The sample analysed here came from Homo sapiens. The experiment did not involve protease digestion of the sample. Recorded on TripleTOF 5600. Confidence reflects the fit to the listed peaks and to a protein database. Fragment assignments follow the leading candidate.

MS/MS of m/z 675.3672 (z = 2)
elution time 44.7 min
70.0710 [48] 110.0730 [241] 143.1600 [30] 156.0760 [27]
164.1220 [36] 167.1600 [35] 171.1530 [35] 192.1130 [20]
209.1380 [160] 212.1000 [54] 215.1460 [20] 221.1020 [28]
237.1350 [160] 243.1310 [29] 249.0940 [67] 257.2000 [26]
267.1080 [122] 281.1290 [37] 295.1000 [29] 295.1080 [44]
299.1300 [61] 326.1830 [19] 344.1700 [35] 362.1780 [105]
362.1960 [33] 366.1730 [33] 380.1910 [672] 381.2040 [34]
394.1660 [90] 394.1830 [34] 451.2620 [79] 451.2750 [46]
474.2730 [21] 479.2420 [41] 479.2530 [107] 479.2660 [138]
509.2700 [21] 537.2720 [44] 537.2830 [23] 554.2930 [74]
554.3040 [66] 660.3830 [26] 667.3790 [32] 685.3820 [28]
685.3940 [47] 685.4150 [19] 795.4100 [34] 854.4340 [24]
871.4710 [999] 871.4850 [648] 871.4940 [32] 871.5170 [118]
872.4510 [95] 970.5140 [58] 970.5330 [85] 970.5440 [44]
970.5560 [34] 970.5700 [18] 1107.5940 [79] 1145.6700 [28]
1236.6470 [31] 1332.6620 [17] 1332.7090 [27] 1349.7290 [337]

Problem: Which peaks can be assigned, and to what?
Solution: y3 at 474.2730, y5 at 660.3830, y7 at 871.4850, y8 at 970.5440, y9 at 1107.5940, y9(2+) at 554.3040, y10 at 1236.6470, b2 at 243.1310, b3 at 380.1910, b4 at 479.2660, b3-18 at 362.1780, a4 at 451.2620, parent at 1349.7290, int(EHV) at 366.1730, imm. H at 110.0730

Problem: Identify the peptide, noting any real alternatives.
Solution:
- LEHVPNSVRLW (98%)

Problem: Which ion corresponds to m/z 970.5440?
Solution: The annotation at m/z 970.5440 is y8, which stands for the last 8 residues (VPNSVRLW), charge 1+.